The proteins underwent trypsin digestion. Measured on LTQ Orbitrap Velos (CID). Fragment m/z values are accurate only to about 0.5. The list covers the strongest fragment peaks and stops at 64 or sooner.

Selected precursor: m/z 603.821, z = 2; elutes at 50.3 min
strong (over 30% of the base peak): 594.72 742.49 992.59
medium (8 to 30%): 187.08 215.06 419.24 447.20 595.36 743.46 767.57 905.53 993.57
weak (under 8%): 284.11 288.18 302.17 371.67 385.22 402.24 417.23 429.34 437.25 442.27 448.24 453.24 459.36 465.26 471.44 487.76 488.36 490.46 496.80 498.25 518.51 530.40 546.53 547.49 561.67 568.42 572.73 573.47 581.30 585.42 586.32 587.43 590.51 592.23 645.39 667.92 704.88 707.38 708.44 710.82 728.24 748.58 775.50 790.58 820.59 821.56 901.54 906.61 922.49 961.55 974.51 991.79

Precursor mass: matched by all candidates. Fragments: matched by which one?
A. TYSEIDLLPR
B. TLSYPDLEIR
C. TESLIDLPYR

B; TLSYPDLEIR.

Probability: 99%
Explained peaks: {"742.49": "y6+", "992.59": "y8+", "594.72": "p-H2O++", "447.20": "b4-H2O+", "905.53": "y7+", "993.57": "y8+ iso1", "215.06": "b2+", "743.46": "y6+ iso1", "187.08": "a2+", "284.11": "b3-H2O+", "465.26": "b4+", "906.61": "y7+ iso1", "437.25": "a4+", "302.17": "b3+", "496.80": "y8++", "453.24": "y7++", "530.40": "y4+", "288.18": "y2+", "417.23": "y3+", "974.51": "y8-H2O+", "645.39": "y5+"}